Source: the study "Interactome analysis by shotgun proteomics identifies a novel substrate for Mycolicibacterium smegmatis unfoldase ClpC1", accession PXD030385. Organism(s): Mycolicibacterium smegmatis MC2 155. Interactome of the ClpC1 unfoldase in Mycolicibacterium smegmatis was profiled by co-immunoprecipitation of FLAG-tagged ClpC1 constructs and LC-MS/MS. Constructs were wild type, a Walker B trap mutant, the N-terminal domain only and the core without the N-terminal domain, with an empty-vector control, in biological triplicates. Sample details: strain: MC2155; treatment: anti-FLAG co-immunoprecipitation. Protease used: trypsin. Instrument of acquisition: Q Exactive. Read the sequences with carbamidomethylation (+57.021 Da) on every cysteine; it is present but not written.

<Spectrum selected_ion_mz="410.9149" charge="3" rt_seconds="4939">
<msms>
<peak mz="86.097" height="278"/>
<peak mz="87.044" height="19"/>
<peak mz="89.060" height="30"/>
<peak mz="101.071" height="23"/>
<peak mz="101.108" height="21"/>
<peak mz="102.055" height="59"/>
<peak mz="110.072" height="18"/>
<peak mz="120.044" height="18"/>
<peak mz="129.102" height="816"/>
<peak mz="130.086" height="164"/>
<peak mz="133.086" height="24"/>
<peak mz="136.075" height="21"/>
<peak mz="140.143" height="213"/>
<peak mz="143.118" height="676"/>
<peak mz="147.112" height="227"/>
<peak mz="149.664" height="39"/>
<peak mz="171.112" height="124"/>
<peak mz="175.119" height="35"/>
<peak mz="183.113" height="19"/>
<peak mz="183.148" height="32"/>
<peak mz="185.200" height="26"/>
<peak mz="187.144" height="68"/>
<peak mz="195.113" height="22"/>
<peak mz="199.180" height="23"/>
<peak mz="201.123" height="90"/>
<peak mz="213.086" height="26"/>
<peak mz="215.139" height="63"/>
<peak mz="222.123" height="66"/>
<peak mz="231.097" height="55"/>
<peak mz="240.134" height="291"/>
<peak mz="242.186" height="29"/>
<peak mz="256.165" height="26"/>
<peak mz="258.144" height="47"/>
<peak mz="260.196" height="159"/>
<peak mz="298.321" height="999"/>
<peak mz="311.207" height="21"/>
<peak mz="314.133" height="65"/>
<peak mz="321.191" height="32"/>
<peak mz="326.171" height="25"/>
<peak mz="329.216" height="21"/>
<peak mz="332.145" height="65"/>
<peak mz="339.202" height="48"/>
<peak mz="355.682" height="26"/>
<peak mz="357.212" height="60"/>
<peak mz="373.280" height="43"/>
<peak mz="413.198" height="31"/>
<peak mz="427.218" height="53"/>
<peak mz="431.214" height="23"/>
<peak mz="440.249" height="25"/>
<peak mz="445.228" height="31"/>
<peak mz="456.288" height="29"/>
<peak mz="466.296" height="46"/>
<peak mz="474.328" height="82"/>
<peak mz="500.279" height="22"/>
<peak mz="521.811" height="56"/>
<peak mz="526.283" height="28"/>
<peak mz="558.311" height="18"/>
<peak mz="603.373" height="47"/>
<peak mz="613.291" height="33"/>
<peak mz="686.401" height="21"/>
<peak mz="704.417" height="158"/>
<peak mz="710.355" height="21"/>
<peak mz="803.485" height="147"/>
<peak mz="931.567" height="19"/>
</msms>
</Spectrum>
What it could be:
1. AVEKVTETLLK - 99%
Modifications: none
Error: -0.2 ppm
Matched intensity: 58%
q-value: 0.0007
Taxon: Mycolicibacterium smegmatis
Measured neutral mass: 1229.723 Da
Stretches of unproven order: A1-V2
Ions assigned:
y1	147.112
y2	260.196
y3	373.280
y3++	187.144
y4	474.328
y5	603.373
y6	704.417
y7	803.485
y8++	466.296
b2	171.112
y1-H2O	129.102
y1-NH3	130.086
y2-H2O	242.186
y6-H2O	686.401
y9-H2O++	521.811
a2	143.118
int KVT-H2O	311.207
int TET-H2O	314.133
int KVT	329.216
int TET	332.145
int VEK-H2O	339.202
int VEK	357.212
int VTET	431.214
int TETL	445.228
L/I immonium	86.097
K immonium	101.108
E immonium	102.055